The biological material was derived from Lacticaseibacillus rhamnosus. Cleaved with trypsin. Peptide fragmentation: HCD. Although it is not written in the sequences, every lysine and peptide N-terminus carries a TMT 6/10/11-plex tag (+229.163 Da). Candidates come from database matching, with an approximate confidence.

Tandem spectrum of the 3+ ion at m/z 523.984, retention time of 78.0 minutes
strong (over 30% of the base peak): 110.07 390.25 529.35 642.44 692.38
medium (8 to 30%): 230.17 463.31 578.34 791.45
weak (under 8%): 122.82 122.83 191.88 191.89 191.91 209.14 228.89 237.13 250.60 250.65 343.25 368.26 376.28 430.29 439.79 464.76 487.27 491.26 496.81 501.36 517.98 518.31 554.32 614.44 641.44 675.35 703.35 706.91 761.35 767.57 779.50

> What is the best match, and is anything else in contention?
LSVIHVNDSK (confidence 99%)

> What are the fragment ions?
110.07 imm. H; 209.14 internal HV-CO; 230.17 cleaved tag; 237.13 internal HV; 343.25 b1; 376.28 y1; 390.25 b5^2; 430.29 b2; 439.79 b6^2; 463.31 y2; 464.76 y6^2; 496.81 b7^2; 501.36 a3; 517.98 parent-H2O^3; 518.31 parent-NH3^3; 529.35 b3; 554.32 b8^2; 578.34 y3; 614.44 a4; 642.44 b4; 675.35 y4-NH3; 692.38 y4; 779.50 b5; 791.45 y5

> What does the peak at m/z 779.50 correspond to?
m/z: 779.50 | Ion: b5 | Description: the first 5 residues (LSVIH), charge 1+